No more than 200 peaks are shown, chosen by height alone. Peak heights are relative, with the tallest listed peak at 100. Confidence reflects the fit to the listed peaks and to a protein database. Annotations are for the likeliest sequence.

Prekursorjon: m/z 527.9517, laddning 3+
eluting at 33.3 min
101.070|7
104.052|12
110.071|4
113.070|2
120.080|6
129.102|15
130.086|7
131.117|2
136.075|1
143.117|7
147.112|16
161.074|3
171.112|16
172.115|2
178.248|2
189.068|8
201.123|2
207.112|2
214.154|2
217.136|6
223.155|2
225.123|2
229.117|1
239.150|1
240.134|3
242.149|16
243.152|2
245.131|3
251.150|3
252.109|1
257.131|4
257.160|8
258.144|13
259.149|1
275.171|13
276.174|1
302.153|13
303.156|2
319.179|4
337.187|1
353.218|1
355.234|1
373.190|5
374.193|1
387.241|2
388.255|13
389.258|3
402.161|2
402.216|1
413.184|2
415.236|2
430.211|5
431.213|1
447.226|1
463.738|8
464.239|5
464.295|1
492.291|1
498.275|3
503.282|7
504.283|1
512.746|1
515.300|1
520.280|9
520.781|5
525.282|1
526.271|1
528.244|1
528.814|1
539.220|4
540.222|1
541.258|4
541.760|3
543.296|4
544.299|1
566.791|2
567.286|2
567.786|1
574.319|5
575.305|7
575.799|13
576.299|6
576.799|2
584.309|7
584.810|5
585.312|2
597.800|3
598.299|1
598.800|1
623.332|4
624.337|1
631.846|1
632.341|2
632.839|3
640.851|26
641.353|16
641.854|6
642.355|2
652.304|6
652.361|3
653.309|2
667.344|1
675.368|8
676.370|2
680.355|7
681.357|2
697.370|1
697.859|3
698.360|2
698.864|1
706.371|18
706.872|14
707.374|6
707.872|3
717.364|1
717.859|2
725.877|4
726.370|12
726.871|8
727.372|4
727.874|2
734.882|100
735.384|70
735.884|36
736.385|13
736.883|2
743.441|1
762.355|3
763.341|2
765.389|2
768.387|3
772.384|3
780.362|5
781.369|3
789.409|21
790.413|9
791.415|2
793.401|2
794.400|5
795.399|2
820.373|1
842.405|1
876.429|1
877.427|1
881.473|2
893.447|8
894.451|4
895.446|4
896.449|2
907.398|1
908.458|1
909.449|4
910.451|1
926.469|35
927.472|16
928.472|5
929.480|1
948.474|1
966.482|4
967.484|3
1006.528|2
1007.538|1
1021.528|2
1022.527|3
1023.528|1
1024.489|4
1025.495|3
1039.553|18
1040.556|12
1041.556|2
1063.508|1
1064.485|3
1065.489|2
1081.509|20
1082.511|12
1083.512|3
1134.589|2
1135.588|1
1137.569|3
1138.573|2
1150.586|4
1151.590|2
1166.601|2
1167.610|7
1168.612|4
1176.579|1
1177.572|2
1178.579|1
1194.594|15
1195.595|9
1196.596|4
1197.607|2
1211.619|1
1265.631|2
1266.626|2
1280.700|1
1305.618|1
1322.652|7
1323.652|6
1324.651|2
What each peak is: 147.112 (y1) | 275.171 (y2) | 388.255 (y3) | 503.282 (y4) | 574.319 (y5) | 675.368 (y6) | 789.409 (y7) | 926.469 (y8) | 463.738 (y8^2) | 1039.553 (y9) | 520.280 (y9^2) | 1167.610 (y10) | 584.309 (y10^2) | 1280.700 (y11) | 640.851 (y11^2) | 706.371 (y12^2) | 734.882 (y13^2) | 171.112 (b2) | 302.153 (b3) | 415.236 (b4) | 543.296 (b5) | 1194.594 (b11) | 597.800 (b11^2) | 129.102 (y1-18) | 130.086 (y1-17) | 257.160 (y2-18) | 258.144 (y2-17) | 772.384 (y7-17) | 908.458 (y8-18) | 909.449 (y8-17) | 1022.527 (y9-17) | 1150.586 (y10-17) | 575.305 (y10-18^2) | 575.799 (y10-17^2) | 631.846 (y11-18^2) | 632.341 (y11-17^2) | 697.370 (y12-18^2) | 697.859 (y12-17^2) | 725.877 (y13-18^2) | 726.370 (y13-17^2) | 525.282 (b5-18) | 526.271 (b5-17) | 1176.579 (b11-18) | 1177.572 (b11-17) | 143.117 (a2) | 387.241 (a4) | 515.300 (a5) | 1166.601 (a11) | 161.074 (internal GM-28) | 189.068 (internal GM) | 201.123 (internal DI-28) | 214.154 (internal LQ-28) | 217.136 (internal ML-28) | 223.155 (internal LH-28) | 229.117 (internal DI) | 242.149 (internal LQ) | 245.131 (internal ML) | 251.150 (internal LH) | 252.109 (internal HN) | 355.234 (internal LQL) | 373.190 (internal MLQ) | 402.161 (internal NTAD) | 430.211 (internal GMLQ) | 492.291 (internal LQLH) | 101.070 (imm(Q)) | 104.052 (imm(M)) | 110.071 (imm(H)) | 172.115 (b2 13C) | 243.152 (internal LQ 13C) | 259.149 (y2-17 13C) | 276.174 (y2 13C) | 303.156 (b3 13C) | 374.193 (internal MLQ 13C) | 389.258 (y3 13C) | 431.213 (internal GMLQ 13C) | 464.239 (y8^2 13C) | 504.283 (y4 13C) | 520.781 (y9^2 13C) | 544.299 (b5 13C) | 576.299 (y10-17^2 13C) | 576.799 (y10-17^2 13C2) | 584.810 (y10^2 13C) | 585.312 (y10^2 13C2) | 598.299 (b11^2 13C) | 598.800 (b11^2 13C2) | 632.839 (y11-17^2 13C) | 641.353 (y11^2 13C) | 641.854 (y11^2 13C2) | 642.355 (y11^2 13C3) | 676.370 (y6 13C) | 698.360 (y12-17^2 13C) | 698.864 (y12-17^2 13C2) | 706.872 (y12^2 13C) | 707.374 (y12^2 13C2) | 707.872 (y12^2 13C3) | 726.871 (y13-17^2 13C) | 727.372 (y13-17^2 13C2) | 727.874 (y13-17^2 13C3) | 735.384 (y13^2 13C) | 735.884 (y13^2 13C2) | 736.385 (y13^2 13C3) | 790.413 (y7 13C) | 791.415 (y7 13C2) | 910.451 (y8-17 13C) | 927.472 (y8 13C) | 928.472 (y8 13C2) | 929.480 (y8 13C3) | 1023.528 (y9-17 13C) | 1040.556 (y9 13C) | 1041.556 (y9 13C2) | 1151.590 (y10-17 13C) | 1168.612 (y10 13C) | 1178.579 (b11-17 13C) | 1195.595 (b11 13C) | 1196.596 (b11 13C2) | 1197.607 (b11 13C3)
Best match: IGMLQLHNTADIQK 99%
Modified residues: none | Elemental formula: C68H116N20O21S | Theoretical neutral mass: 1580.8345 Da | Mass error: -0.8 ppm | Explained intensity: 79% | Bond coverage: 13 of 13 | Order not shown by the fragments: none

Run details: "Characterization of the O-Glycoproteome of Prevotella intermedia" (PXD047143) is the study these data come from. Organism(s): Prevotella intermedia ATCC 25611 = DSM 20706. Experimental condition: strain: ATCC 25611. The enzyme used for digestion was trypsin. Acquisition instrument: Orbitrap Fusion Lumos.